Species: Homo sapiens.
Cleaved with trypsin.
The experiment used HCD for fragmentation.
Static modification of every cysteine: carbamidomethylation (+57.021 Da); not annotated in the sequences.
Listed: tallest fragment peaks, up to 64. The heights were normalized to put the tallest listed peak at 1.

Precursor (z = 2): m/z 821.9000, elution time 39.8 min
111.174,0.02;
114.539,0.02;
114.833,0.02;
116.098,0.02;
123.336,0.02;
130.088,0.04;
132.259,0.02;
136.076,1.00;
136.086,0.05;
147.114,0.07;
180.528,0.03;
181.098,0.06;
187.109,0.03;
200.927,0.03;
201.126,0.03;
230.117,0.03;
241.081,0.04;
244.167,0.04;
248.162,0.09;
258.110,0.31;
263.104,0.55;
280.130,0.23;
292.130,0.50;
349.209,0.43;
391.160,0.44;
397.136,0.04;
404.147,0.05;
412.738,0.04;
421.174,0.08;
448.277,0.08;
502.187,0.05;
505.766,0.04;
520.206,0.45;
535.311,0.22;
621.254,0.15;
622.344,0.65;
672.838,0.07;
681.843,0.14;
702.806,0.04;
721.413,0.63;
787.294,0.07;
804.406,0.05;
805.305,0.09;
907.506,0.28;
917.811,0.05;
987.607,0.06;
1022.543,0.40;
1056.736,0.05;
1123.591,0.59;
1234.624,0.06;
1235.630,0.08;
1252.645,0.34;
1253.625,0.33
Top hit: (+42.01)-GYQETDSVVSSVTTK [99%]
Precursor mass error: +7.4 ppm | Organism: Homo sapiens | Stretches of unproven order: G1-Y2, S7-V8
Interpreted peaks:
136.076: imm Y
622.344: y6
721.413: y7
1123.591: y11
263.104: b2
292.130: internal-YQ
520.206: b4
391.160: b3
349.209: y3
1022.543: y10
1252.645: y12
258.110: internal-QE
907.506: y9
535.311: y5
621.254: b5
681.843: y13-H2O^2
248.162: y2
805.305: b7-H2O
448.277: y4
421.174: internal-YQE
1235.630: y12-H2O isotope
147.114: y1
1234.624: y12-H2O
130.088: y1-NH3
201.126: internal-VT
187.109: internal-SV